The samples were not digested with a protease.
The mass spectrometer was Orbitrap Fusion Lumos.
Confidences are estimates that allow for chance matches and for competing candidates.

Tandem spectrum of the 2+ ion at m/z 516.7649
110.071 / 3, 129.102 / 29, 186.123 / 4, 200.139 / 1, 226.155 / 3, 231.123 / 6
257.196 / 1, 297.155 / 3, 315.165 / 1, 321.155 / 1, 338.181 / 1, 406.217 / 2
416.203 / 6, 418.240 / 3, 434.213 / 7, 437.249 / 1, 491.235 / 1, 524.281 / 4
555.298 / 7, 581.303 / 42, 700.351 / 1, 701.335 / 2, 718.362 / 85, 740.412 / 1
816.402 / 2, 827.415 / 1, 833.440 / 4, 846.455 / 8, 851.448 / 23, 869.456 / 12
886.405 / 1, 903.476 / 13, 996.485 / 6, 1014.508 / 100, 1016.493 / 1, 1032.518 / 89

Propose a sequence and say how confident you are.
EGKHGSVRY [99%]

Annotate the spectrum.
{"imm H": 110.071, "internal-GK": 186.123, "b3-H2O": 297.155, "b3": 315.165, "y2-NH3": 321.155, "y2": 338.181, "b4-H2O": 434.213, "y3": 437.249, "b5-H2O": 491.235, "y4": 524.281, "y5": 581.303, "y6-H2O": 700.351, "y6-NH3": 701.335, "y6": 718.362, "b8-H2O": 833.440, "y7": 846.455, "b8": 851.448, "y8": 903.476, "p": 1032.518}

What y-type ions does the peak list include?
y2, y3, y4, y5, y6, y7 and y8.